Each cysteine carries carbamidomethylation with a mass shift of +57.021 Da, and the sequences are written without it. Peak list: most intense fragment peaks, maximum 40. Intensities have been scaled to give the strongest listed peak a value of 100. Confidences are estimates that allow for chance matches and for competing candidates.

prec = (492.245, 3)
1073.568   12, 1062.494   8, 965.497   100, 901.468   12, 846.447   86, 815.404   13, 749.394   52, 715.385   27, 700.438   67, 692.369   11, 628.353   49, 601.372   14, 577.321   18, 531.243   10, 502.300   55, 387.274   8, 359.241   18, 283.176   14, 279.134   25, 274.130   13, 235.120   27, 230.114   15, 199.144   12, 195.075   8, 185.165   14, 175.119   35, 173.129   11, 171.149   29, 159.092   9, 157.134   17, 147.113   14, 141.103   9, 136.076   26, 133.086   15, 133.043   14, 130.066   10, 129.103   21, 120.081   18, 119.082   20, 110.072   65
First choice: TQAICWSPNNKR
Estimated confidence: 99%
Close rivals: none close
Calculated monoisotopic mass: 1473.7147 Da; Bond coverage: 5 of 11; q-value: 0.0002; From protein: IFT80/172/WDR35 TPR domain-containing protein (Tb10.70.6920, Q38CC3); Species: Trypanosoma brucei; Residues the ladder does not order: T1-Q2, A3-C5, P8-K11
Fragment annotation: y1 (175.119) | y5 (628.353) | y6 (715.385) | y7 (901.468) | b2 (230.114) | immonium C(cam) (133.043) | immonium W (159.092)

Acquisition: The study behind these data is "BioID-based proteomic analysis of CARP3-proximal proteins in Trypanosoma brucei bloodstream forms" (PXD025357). Source organism: Trypanosoma brucei. Conditions of this sample: material: cells; time: bloodstream form. The protease here was trypsin. The spectra were recorded on Q Exactive. The software merged each recognised isotope cluster into one peak at charge 1.